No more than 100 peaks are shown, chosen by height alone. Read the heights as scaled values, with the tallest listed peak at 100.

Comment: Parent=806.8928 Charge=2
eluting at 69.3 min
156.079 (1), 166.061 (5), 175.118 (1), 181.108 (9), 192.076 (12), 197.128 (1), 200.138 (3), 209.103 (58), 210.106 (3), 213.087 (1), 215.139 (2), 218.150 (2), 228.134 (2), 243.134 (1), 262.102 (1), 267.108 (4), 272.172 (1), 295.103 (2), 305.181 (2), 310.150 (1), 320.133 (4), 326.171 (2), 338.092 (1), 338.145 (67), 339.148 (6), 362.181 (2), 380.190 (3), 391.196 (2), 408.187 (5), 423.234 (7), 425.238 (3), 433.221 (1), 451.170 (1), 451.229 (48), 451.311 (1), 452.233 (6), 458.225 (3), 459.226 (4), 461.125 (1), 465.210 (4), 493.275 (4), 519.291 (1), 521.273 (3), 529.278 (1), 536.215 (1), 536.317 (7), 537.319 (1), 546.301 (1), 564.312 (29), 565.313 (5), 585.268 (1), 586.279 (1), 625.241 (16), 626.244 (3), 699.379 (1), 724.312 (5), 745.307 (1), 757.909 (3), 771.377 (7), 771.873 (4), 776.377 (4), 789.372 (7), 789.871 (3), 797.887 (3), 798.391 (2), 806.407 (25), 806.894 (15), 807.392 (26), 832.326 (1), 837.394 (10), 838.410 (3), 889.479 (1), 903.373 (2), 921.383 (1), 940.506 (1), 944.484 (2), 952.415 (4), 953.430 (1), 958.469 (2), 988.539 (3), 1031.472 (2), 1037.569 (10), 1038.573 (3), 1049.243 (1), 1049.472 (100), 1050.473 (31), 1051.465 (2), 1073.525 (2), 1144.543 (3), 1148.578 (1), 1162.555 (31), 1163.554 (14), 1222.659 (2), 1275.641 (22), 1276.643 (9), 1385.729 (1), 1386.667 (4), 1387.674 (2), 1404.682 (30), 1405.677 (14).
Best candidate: AHEILPDLVC(cam)C(cam)SAK (very high)
Mods: carbamidomethylation on C10 and carbamidomethylation on C11
Share of listed intensity explained: 83%
Cleavages seen: 12 of 13
Measured neutral mass: 1611.771 Da
Residues whose order the peaks leave open: A13-K14
Assignments:
y2 +AK	218.15
y3 +S	305.18
y4 +C(cam)	465.21
y5 +C(cam)	625.24
y6 +V	724.31
y7 +L	837.39
y8 +D	952.42
y9 +P	1049.47
y10 +L	1162.56
y11 +I	1275.64
y12 +E	1404.68
y13++ +H	771.38
b2 +AH	209.10
b3 +E	338.15
b4 +I	451.23
b5 +L	564.31
b8 +PDL	889.48
b9 +V	988.54
b10 +C(cam)	1148.58
y2-H2O	200.14
y9-H2O	1031.47
y10-H2O	1144.54
y12-H2O	1386.67
b3-H2O	320.13
b4-H2O	433.22
b5-H2O	546.30
a2	181.11
a3	310.15
a4	423.23
a5	536.32
p-H2O++	797.89
p++	806.89
int PD	213.09
int EI-CO	215.14
int EI	243.13
int HE	267.11
int LPD	326.17
int HEI-H2O	362.18
int HEI	380.19
int PDLV	425.24
int HEIL	493.28
int PDLVC(cam)	585.27
b2 isotope	210.11
b3 isotope	339.15
b4 isotope	452.23
a5 isotope	537.32
b5 isotope	565.31
y5 isotope	626.24
y13++ isotope	771.87
p-H2O++ isotope	798.39
p++ isotope	807.39
y9 isotope	1050.47
y10 isotope	1163.55
y11 isotope	1276.64
y12-H2O isotope	1387.67
y12 isotope	1405.68

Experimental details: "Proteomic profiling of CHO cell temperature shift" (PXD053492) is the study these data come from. Organism(s): Cricetulus griseus. Sample conditions: strain: CHO-K1 (monoclonal antibody producing); material: cells; medium: SFM-II; treatment: 37 °C (no shift). Protein digestion was performed with trypsin. How were the spectra acquired? On Orbitrap Eclipse, using HCD.